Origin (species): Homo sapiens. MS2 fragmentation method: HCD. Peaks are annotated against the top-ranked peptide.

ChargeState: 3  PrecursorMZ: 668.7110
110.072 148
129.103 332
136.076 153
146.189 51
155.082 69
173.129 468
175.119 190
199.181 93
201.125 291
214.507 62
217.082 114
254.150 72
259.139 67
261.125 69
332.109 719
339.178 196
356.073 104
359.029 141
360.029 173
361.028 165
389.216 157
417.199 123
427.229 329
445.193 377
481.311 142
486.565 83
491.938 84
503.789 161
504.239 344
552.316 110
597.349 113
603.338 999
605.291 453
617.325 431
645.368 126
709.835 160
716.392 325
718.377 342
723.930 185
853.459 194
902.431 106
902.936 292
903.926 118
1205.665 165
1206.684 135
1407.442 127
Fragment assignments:
y(1) +R 175.119
y(3) +VD 389.216
y(4) +D 504.239
y(5) +I 617.325
y(6) +V 716.392
y(7) +H 853.459
y(7)^2+ 427.229
y(11) 1205.665
y(11)^2+ 603.338
y(13)^2+ +LK 723.930
b(2) +TD 217.082
b(3) +D 332.109
b(4) +L 445.193
a(4) 417.199
int. PG 155.082
int. PGV 254.150
Imm-H 110.072
Interpretation: TDDLILKPGVVHVIDVDR
Chance of being right: 0.99
Formula: C89H150N24O28 | Mass error: +3.0 ppm | Source protein: Aquaporin-4 (AQP4, P55087) | Order not shown by the fragments: T1-D2, L6-K7, P8-V11, V16-D17